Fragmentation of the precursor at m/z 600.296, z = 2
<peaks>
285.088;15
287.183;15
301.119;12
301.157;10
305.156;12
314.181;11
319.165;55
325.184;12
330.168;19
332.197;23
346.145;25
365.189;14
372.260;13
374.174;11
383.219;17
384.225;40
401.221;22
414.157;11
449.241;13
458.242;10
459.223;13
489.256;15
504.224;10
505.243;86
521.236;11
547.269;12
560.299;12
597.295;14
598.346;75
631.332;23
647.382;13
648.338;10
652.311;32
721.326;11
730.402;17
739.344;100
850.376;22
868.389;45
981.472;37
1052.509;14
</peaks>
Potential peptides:
  FALESFWDGK (confident)
Share of listed intensity explained: 46%
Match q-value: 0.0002
Neutral mass: 1198.577 Da
Fragment ions:
739.344,y6
505.243,y4
319.165,y3
868.389,y7
981.472,y8
652.311,y5
332.197,b3
850.376,y7-H2O
330.168,internal LES
1052.509,y9

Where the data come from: The biological material was derived from Hordeum vulgare. Experimental condition: strain: Morex. Proteolysis: trypsin. The peptides were measured on maXis.